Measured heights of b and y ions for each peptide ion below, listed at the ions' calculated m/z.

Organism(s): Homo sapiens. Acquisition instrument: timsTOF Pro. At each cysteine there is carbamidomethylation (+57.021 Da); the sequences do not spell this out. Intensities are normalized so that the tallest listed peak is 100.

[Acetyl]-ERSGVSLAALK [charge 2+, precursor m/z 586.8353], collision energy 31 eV
1026.558 : 91 (b10)
913.474 : 75 (b9)
842.437 : 100 (b8)
771.400 : 100 (b7)
658.315 : 47 (b6)
602.387 : 64 (y6)
515.355 : 80 (y5)
402.271 : 61 (y4)
331.234 : 67 (y3)
260.197 : 56 (y2)

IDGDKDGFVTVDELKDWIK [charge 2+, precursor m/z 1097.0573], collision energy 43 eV
1664.853 : 38 (y14)
1549.826 : 29 (y13)
1246.668 : 31 (y10)
947.447 : 38 (b9)
931.525 : 48 (y7)
644.289 : 100 (b6)
401.167 : 31 (b4)

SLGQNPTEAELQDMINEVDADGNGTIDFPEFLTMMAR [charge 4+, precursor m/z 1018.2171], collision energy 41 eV
1628.781 : 15 (y14)
1627.763 : 17 (b15)
1514.679 : 40 (b14)
1470.712 : 22 (y12)
1383.639 : 9 (b13)
1357.628 : 28 (y11)
1268.612 : 20 (b12)
1242.601 : 8 (y10)
1140.553 : 55 (b11)
1095.533 : 36 (y9)
1050.972 : 8 (y19^2)
1027.469 : 39 (b10)
998.480 : 54 (y8)
898.427 : 8 (b9)
869.437 : 17 (y7)
827.389 : 52 (b8)
722.369 : 37 (y6)
698.347 : 16 (b7)
621.804 : 52 (y10^2)
609.285 : 30 (y5)
597.299 : 15 (b6)
548.270 : 100 (y9^2)
508.237 : 27 (y4)
500.246 : 93 (b5)
377.197 : 63 (y3)